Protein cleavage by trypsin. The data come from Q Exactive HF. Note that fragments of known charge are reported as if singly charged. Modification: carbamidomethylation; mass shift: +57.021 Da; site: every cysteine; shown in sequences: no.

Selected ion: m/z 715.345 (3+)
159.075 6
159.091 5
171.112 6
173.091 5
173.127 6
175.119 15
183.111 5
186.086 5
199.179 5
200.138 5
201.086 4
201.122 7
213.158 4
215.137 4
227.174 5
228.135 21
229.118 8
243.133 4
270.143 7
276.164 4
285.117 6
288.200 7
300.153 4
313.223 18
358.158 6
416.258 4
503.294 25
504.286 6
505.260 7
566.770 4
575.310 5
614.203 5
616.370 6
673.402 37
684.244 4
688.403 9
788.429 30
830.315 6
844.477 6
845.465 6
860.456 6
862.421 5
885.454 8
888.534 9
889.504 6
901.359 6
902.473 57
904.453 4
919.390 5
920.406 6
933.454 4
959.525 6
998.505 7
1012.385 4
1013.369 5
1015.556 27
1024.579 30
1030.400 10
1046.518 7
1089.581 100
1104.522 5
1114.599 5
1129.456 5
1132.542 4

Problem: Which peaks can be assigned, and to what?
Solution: [(175.12, "y1"), (288.20, "y2"), (300.15, "int. AEV"), (416.26, "y3"), (503.29, "y4"), (614.20, "b7-NH3"), (616.37, "y5"), (673.40, "y6"), (684.24, "b8-H2O"), (788.43, "y7"), (830.32, "b9"), (885.45, "y8-NH3"), (901.36, "b10"), (902.47, "y8"), (998.51, "y9-NH3"), (1012.39, "b11-H2O"), (1013.37, "b11-NH3"), (1015.56, "y9"), (1030.40, "b11"), (1114.60, "y10"), (1129.46, "b12")]

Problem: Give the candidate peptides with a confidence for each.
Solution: GSADGNEAQAEVLNN(deam)GLSQIR [confident, 99%]

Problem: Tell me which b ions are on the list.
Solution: b9, b10, b11 and b12.

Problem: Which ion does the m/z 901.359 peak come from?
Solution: The signal at m/z 901.359 corresponds to b10, namely the first 10 residues (GSADGNEAQA), charge 1+.